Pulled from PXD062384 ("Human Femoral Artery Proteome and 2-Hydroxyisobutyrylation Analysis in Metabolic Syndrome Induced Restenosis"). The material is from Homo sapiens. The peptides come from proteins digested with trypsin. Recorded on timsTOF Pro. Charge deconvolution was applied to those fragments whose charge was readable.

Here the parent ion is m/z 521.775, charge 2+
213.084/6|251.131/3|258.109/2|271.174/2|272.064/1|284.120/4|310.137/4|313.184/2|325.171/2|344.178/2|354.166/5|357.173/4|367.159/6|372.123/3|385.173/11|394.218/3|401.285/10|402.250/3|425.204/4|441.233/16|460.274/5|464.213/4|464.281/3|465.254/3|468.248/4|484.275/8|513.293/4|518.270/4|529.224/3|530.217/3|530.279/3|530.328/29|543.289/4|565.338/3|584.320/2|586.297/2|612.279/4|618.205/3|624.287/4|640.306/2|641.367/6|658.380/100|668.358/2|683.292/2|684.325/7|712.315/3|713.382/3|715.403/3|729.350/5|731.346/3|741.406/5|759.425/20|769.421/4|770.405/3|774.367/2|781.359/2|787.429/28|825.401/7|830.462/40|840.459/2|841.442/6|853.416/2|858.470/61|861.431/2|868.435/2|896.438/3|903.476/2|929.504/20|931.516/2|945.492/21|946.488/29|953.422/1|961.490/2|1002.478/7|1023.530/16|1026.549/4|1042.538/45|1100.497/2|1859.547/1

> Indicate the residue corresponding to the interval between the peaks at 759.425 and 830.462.
The spacing comes out at 71.037. That corresponds to alanine (A), residue mass 71.037.

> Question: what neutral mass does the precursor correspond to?
1041.535 Da, calculated as (m/z − 1.00728) × 2.

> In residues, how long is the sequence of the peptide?
It contains 10 residues.

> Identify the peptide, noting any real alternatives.
PDATPTELAK
Estimated confidence: 0.99

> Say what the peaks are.
658.380 [y6+], 1042.538 [p+], 830.462 [y8+], 945.492 [y9+], 759.425 [y7+], 441.233 [int(PTEL)], 385.173 [b4+], 825.401 [b8+], 684.325 [a7+], 367.159 [b4-H2O+], 213.084 [b2+], 460.274 [y4+], 741.406 [y7-H2O+], 284.120 [b3+], 464.213 [b5-H2O+], 896.438 [b9+], 712.315 [b7+]

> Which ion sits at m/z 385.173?
The ion at m/z 385.173 is b4+, corresponding to the first 4 residues (PDAT), charge 1+.

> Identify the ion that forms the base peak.
m/z 658.380 = y6+; the last 6 residues (PTELAK), charge 1+.

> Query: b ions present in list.
b2, b3, b4, b7, b8 and b9.

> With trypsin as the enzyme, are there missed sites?
No missed sites.